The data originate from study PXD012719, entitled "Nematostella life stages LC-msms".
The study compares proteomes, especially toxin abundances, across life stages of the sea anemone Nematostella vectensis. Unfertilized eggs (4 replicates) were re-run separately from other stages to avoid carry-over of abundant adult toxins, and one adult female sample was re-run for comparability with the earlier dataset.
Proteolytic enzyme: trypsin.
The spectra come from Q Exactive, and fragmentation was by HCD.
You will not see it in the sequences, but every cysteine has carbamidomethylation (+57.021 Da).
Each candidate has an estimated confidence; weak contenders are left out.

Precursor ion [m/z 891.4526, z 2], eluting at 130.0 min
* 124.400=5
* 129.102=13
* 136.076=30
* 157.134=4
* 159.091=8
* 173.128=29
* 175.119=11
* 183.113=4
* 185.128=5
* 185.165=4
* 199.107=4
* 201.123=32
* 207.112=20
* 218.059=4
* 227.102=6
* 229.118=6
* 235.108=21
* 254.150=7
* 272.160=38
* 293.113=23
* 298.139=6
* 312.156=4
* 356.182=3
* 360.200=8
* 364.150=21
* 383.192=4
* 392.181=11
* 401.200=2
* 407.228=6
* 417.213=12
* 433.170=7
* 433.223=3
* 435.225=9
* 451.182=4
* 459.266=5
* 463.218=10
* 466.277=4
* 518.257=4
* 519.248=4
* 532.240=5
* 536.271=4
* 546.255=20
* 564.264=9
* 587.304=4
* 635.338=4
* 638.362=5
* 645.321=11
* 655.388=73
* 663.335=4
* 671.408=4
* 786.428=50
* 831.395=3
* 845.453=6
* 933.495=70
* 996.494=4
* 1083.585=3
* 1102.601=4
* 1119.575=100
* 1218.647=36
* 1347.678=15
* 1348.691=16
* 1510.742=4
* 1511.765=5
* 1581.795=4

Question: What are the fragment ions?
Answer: y1+ at 175.119, y3+ at 360.200, y4+ at 459.266, y6+ at 655.388, y7+ at 786.428, y8+ at 933.495, y9+ at 1119.575, y10+ at 1218.647, y11+ at 1347.678, y12+ at 1510.742, y13+ at 1581.795, b2+ at 201.123, b3+ at 272.160, b4+ at 435.225, b5+ at 564.264, b6+ at 663.335, b8+ at 996.494, y6-NH3+ at 638.362, b2-H2O+ at 183.113, b3-H2O+ at 254.150, b4-H2O+ at 417.213, b5-H2O+ at 546.255, b6-H2O+ at 645.321, b7-H2O+ at 831.395, a2+ at 173.128, a4+ at 407.228, a5+ at 536.271, a6+ at 635.338, int(IA-CO) at 157.134, int(IA) at 185.128, int(AY-CO) at 207.112, int(EV) at 229.118, int(AY) at 235.108, int(YE) at 293.113, int(AYE) at 364.150, int(YEV) at 392.181, int(VWF) at 433.223, int(AYEV) at 463.218, Imm-Y at 136.076, Imm-W at 159.091, y11+ isotope at 1348.691

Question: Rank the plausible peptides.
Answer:
#1 SIAYEVWFMPVVNAR, high

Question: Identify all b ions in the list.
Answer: b2, b3, b4, b5, b6 and b8.

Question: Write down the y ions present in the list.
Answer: y1, y3, y4, y6, y7, y8, y9, y10, y11, y12 and y13.

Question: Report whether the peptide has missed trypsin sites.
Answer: Missed cleavages: none.